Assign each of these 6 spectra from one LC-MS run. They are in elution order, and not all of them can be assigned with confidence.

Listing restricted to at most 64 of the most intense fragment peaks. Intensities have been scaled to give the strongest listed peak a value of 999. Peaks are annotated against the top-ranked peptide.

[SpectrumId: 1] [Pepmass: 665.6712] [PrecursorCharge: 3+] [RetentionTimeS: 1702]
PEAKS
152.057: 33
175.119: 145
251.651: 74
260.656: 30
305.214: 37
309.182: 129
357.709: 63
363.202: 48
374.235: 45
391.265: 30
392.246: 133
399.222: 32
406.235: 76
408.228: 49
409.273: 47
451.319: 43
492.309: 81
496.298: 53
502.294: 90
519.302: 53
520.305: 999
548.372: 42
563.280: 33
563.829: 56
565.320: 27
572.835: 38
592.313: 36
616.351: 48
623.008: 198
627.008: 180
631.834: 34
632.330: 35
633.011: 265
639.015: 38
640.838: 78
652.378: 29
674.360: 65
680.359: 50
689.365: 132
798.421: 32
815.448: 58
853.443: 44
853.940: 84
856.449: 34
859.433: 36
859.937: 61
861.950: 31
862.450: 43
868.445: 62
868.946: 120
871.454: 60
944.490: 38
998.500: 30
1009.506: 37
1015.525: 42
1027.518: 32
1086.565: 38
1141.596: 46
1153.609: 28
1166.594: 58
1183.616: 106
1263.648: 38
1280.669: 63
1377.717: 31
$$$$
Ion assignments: y1 = 175.119, b1 = 392.246, b2 = 520.305, y7-98 = 815.448, y7-98^2 = 408.228, y8-98 = 944.490, y9-98 = 1015.525, y10-98 = 1086.565, y11-98 = 1183.616, y11-98^2 = 592.313, y12-98^2 = 640.838, y13-98 = 1377.717, y13-98^2 = 689.365, b2-18 = 502.294, b10-17 = 1280.669, b14-98^2 = 861.950, a2 = 492.309, precursor-98^3 = 633.011, internal-PPPA = 363.202, internal-PPPAAE = 563.280, tag ion = 305.214, b14-98^2 iso1 = 862.450
Interpretation: [TMTpro]-SQPPPAAESQSS[Phospho]LRR [45%]; or [TMTpro]-SQPPPAAESQS[Phospho]SLRR [35%]; or [TMTpro]-SQPPPAAES[Phospho]QSSLRR [20%]
The site of the modification is ambiguous.
Protein match: Band 4.1-like protein 2 (EPB41L2, O43491) | Protein's organism: Homo sapiens | Observed mass: 1993.992 Da

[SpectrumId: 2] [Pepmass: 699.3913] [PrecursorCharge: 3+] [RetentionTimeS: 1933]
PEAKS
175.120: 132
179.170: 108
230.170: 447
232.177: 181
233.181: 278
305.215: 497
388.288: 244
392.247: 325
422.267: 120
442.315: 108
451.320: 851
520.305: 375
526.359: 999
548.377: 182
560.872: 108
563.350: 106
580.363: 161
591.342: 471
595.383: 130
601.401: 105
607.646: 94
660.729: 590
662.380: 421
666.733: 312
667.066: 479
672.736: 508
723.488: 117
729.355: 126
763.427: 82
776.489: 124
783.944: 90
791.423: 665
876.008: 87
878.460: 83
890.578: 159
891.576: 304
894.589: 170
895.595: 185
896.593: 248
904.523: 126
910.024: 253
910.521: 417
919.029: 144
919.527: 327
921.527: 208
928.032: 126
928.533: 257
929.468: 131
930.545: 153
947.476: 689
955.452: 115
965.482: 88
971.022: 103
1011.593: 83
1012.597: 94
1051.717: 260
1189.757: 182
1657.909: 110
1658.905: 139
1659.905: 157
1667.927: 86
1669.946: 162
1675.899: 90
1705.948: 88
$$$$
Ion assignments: y1 = 451.320, y2^2 = 442.315, y4 = 1051.717, y4^2 = 526.359, b1 = 392.247, b2 = 520.305, b3 = 591.342, b4 = 662.380, b5 = 791.423, b6 = 878.460, y5-98^2 = 560.872, b7-98 = 947.476, a3 = 563.350, a5 = 763.427, precursor-98^3 = 666.733, internal-PAK[TMTpro] = 601.401, tag ion = 305.215, precursor-98^3 iso1 = 667.066
Interpretation: [TMTpro]-SQAAESS[Phospho]PAK[TMTpro]K[TMTpro] [99%]
Backbone bonds with an ion: 9 of 10 | Protein match: RalBP1-associated Eps domain-containing protein 2 (REPS2, Q8NFH8) | Protein's organism: Homo sapiens | Observed mass: 2095.152 Da | Residues whose order the peaks leave open: P8-A9

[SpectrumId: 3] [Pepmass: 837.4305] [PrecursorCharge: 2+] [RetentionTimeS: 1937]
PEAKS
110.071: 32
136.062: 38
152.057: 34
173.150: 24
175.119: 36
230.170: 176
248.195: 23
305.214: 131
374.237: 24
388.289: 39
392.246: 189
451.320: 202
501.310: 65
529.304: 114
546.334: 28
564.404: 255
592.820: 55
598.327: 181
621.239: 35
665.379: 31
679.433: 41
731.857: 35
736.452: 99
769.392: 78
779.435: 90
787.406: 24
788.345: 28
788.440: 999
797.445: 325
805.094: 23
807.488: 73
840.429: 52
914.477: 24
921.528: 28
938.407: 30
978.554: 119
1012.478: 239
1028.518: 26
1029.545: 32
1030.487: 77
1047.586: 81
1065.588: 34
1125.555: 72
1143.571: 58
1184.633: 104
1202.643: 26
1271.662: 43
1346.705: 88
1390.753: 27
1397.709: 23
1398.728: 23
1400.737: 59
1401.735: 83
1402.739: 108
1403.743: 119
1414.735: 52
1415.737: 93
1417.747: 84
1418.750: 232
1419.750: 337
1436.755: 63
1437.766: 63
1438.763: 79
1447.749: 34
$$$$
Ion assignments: y1 = 451.320, y2 = 564.404, y3 = 679.433, y4 = 736.452, y5 = 807.488, y6 = 921.528, y7 = 978.554, b1 = 392.246, b2 = 529.304, b6 = 938.407, y9-98 = 1184.633, y9-98^2 = 592.820, b3-98 = 598.327, b5-98 = 769.392, b6-98 = 840.429, b8-98 = 1012.478, b9-98 = 1125.555, a2 = 501.310, precursor-98^2 = 788.440, immonium H = 110.071, tag ion = 305.214
Interpretation: [TMTpro]-SHS[Phospho]GNAGDLK[TMTpro] [99%]
Backbone bonds with an ion: 9 of 9 | Protein match: Protein bicaudal C homolog 1 (BICC1, Q9H694) | Protein's organism: Homo sapiens | Observed mass: 1672.846 Da | Residues whose order the peaks leave open: none

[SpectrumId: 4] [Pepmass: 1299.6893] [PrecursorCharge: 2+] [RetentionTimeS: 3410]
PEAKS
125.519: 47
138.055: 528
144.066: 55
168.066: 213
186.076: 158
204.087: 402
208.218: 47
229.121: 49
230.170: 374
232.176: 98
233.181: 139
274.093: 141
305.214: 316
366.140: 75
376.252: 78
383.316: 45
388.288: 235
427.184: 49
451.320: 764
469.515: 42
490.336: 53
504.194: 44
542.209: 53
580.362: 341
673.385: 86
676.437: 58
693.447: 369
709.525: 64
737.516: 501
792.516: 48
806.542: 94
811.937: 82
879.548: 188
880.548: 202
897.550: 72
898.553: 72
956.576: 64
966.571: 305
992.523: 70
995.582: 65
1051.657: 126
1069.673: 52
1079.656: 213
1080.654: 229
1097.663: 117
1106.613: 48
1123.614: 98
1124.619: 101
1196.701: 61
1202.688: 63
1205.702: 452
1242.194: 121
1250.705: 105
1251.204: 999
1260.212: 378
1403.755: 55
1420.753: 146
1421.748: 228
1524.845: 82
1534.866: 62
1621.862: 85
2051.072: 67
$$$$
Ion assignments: y1 = 451.320, y2 = 580.362, y3 = 693.447, y4 = 792.516, y5 = 879.548, y7 = 1123.614, y10 = 1420.753, b1 = 737.516, b2 = 897.550, b3-98 = 966.571, b4-98 = 1079.656, a1 = 709.525, internal-PAEE = 427.184, internal-PAEED = 542.209, tag ion = 305.214, y5 iso1 = 880.548, b2 iso1 = 898.553, b4-98 iso1 = 1080.654, y7 iso1 = 1124.619, y10 iso1 = 1421.748
Interpretation: [TMTpro]-K[TMTpro]C[Carbamidomethyl]S[Phospho]LPAEEDSVLEK[TMTpro] isolated at M+1 [99%]
Backbone bonds with an ion: 9 of 13 | Protein match: Microtubule-associated protein 4 (MAP4, P27816) | Protein's organism: Homo sapiens | Observed mass: 2597.364 Da (M+1 peak) | Residues whose order the peaks leave open: S3-L4, P5-E7, E8-D9

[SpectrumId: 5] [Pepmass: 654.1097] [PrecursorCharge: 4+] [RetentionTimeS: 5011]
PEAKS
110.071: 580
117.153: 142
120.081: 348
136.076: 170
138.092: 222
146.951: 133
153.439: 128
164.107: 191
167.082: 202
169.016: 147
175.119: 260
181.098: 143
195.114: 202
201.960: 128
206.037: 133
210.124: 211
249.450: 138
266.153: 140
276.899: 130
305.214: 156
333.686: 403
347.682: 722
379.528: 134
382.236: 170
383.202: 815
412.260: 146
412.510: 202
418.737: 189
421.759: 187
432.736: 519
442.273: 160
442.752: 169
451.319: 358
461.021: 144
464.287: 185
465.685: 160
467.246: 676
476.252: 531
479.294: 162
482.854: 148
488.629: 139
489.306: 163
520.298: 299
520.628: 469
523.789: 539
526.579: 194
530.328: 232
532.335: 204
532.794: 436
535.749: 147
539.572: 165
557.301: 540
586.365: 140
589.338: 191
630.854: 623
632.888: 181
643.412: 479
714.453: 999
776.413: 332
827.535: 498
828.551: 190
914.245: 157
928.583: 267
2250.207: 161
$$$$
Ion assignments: y1 = 175.119, y4 = 530.328, y5 = 643.412, y6 = 714.453, y7 = 827.535, y8 = 928.583, b1 = 442.273, b2 = 557.301, b3^2 = 347.682, b4^2 = 383.202, b5^2 = 432.736, b6^2 = 476.252, b7^2 = 532.794, b8^2 = 589.338, b6-18^2 = 467.246, b7-18^2 = 523.789, b9-98^2 = 630.854, immonium H = 110.071, tag ion = 305.214
Interpretation: [TMTpro]-HDHAVSLLT[Phospho]AASPTIALLLER isolated at M+1 [70%]; or [TMTpro]-HDHAVSLLTAAS[Phospho]PTIALLLER isolated at M+1 [25%]
The site of the modification is ambiguous.
Protein match: Protein scribble homolog (SCRIB, Q14160) | Protein's organism: Homo sapiens | Observed mass: 2612.410 Da (M+1 peak)

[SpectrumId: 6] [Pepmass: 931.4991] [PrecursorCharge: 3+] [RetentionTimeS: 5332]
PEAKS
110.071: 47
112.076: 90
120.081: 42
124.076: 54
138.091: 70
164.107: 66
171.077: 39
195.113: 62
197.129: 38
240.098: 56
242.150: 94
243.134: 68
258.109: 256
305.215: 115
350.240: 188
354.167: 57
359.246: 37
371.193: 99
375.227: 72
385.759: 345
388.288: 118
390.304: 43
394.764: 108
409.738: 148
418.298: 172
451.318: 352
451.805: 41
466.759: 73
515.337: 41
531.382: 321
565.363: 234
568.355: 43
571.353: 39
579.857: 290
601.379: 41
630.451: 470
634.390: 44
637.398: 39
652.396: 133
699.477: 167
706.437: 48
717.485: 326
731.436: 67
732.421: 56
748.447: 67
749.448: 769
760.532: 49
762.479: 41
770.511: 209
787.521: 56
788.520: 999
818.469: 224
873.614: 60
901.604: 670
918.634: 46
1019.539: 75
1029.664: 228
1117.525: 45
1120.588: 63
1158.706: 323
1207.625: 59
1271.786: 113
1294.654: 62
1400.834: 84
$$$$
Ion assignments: y1 = 451.318, y2 = 565.363, y3 = 652.396, y4 = 749.448, y4^2 = 375.227, y7 = 1117.525, b1 = 418.298, b2 = 531.382, b3 = 630.451, b4 = 717.485, b5 = 788.520, b6 = 901.604, b7 = 1029.664, b8 = 1158.706, b9 = 1271.786, b10 = 1400.834, y3-18 = 634.390, y4-18 = 731.436, y4-17 = 732.421, y5-98 = 818.469, y5-98^2 = 409.738, y6-98^2 = 466.759, y7-98 = 1019.539, y8-98 = 1120.588, y9-98 = 1207.625, y10-98 = 1294.654, b4-18 = 699.477, b5-18 = 770.511, a1 = 390.304, a6 = 873.614, internal-QE-18 = 240.098, internal-LQ = 242.150, internal-EL = 243.134, internal-QE = 258.109, internal-LQE = 371.193, tag ion = 305.215
Interpretation: [TMTpro]-LLVSALQELESSTSNS[Phospho]PSNK[TMTpro] [90%]
Backbone bonds with an ion: 15 of 19 | Protein match: Conserved oligomeric Golgi complex subunit 1 (COG1, Q8WTW3) | Protein's organism: Homo sapiens | Observed mass: 2791.475 Da | Residues whose order the peaks leave open: S11-T13, S14-S16

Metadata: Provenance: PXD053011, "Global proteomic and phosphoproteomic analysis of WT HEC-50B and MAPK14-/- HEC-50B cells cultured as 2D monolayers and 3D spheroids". Biological source: Homo sapiens. Sample conditions: strain: HEC-50B; material: cells; time: 12 days culture; extract: phosphopeptides (Fe-NTA enrichment); mixed conditions: wild type and MAPK14 knockout, 2D monolayer and 3D spheroid; fraction: 1. The proteins underwent trypsin digestion. Mass spectrometer: Orbitrap Exploris 480. Fragmentation method: HCD.